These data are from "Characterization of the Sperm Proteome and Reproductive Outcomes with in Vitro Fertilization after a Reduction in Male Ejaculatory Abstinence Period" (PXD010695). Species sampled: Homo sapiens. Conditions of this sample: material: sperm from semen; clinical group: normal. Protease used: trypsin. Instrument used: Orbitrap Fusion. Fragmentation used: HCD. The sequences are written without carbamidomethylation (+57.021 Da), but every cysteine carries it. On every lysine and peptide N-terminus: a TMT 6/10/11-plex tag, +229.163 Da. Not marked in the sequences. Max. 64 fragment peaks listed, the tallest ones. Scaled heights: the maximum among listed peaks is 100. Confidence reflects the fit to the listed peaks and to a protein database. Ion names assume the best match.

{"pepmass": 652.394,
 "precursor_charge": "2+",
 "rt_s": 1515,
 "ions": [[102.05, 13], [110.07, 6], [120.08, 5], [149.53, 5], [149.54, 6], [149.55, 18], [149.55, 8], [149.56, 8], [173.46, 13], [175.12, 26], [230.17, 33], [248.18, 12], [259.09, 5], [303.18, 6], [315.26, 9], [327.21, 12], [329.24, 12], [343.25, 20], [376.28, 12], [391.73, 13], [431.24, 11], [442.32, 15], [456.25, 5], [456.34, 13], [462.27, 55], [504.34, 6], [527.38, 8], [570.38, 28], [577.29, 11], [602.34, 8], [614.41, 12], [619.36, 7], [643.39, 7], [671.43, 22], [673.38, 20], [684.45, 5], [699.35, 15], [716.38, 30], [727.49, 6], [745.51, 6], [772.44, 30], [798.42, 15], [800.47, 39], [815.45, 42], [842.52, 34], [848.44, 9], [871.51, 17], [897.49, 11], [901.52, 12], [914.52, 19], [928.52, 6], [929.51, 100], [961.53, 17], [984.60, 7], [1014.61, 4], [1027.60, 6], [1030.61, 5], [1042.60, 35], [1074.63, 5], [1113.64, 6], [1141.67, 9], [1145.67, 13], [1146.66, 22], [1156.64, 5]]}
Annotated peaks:
y1 +R 175.12
y4 +STV 462.27
y5 +N(+0.98) 577.29
y8 +ASI 848.44
y9 +L 961.53
b1 +L 343.25
b2 +L 456.34
b3 +A 527.38
b4 +S 614.41
b5 +I 727.49
b6 +N(+0.98) 842.52
b8 +ST 1030.61
a1 315.26
p-18^2 643.39
whole tag 230.17
Assignment: LLASIN(+0.98)STVR
Confidence: 99%
Chemical formula: C54[13C]4H103N14[15N]O18
Explained intensity: 27%
Bonds covered: 8 of 9
Taxon: Homo sapiens